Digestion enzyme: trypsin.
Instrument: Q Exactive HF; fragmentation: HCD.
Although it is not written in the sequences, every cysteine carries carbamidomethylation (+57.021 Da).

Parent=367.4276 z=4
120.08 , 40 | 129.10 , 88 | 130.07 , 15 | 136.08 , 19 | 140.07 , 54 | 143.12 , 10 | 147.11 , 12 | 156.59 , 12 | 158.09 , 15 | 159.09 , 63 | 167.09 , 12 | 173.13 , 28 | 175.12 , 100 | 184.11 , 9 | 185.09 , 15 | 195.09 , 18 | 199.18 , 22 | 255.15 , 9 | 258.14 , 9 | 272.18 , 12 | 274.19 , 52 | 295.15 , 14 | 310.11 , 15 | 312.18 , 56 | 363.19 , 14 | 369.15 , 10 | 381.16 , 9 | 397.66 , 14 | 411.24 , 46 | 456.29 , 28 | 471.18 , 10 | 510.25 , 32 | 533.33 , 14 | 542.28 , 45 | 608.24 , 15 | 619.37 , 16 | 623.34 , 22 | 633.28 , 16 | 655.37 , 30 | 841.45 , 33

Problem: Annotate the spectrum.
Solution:
| m/z | ion |
|---|---|
| 175.12 | y1 |
| 312.18 | y2 |
| 156.59 | y2++ |
| 411.24 | y3 |
| 542.28 | y4 |
| 655.37 | y5 |
| 841.45 | y6 |
| 158.09 | y1-NH3 |
| 295.15 | y2-NH3 |
| 471.18 | b5-H2O |
| 608.24 | b6-H2O |
| 397.66 | b7-H2O++ |
| 310.11 | internal DGH |
| 159.09 | imm. W |

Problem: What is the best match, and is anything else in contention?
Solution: QTSDGHWLMVHR (99%)

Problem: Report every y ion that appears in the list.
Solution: y1, y2, y3, y4, y5 and y6.

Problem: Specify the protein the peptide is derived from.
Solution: Copine-3 (Cpne3, Q8BT60), residues 168 to 179.

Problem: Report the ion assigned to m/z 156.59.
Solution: It is y2++ at m/z 156.59: the last 2 residues (HR), charge 2+.

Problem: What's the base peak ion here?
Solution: You are looking at y1 at m/z 175.12, which corresponds to the last residue (R), charge 1+.